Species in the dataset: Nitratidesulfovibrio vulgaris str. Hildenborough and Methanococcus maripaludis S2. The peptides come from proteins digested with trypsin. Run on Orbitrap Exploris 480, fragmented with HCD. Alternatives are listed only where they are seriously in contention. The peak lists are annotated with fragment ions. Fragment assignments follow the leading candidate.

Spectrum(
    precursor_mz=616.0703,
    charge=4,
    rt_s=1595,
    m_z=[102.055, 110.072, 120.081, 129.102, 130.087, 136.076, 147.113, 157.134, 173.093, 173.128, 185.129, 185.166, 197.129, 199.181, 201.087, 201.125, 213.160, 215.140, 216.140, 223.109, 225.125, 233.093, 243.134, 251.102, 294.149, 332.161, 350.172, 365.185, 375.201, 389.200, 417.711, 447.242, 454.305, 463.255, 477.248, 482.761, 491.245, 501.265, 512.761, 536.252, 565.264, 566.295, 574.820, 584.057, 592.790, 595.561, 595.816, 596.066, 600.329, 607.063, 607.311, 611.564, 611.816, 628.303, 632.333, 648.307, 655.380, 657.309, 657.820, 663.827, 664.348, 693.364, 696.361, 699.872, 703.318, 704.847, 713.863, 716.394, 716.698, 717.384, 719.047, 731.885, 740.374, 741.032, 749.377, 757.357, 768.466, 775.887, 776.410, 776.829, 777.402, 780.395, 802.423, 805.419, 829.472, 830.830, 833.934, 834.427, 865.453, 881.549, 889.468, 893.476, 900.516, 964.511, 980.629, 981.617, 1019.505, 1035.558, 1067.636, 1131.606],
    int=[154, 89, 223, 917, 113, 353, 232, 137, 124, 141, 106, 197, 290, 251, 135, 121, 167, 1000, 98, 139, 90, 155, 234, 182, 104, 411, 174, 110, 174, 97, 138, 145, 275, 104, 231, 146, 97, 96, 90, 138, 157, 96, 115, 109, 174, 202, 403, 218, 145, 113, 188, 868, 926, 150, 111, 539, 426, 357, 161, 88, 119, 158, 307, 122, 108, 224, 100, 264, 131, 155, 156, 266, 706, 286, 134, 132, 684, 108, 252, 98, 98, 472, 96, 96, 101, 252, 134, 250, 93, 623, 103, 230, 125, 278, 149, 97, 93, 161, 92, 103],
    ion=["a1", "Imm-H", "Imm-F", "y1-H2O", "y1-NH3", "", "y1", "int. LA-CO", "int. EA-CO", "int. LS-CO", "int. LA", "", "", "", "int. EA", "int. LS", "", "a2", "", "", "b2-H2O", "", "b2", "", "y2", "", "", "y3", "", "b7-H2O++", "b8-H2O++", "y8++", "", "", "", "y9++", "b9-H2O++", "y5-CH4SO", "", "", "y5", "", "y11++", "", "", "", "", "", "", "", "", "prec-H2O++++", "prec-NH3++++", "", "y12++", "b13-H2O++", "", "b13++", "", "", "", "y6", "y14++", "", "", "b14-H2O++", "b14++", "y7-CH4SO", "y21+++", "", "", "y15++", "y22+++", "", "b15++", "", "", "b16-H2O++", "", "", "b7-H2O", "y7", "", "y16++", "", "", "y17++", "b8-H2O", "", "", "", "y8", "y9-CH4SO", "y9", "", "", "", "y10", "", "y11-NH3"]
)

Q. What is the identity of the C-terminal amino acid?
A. The residue is lysine (K).

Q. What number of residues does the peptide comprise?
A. Length: 24 residues.

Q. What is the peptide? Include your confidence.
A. ELADKTHGFAGADLAALSKEAAM(ox)K, probability 99%

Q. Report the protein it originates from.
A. CDC48 cell division cycle protein family member (MMP0176, Q6M0U2, Methanococcus maripaludis), residues 428 to 451.

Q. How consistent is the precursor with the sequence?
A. The computed m/z is 616.0652; the error is therefore +8.2 ppm.

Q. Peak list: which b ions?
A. b2, b13, b14 and b15.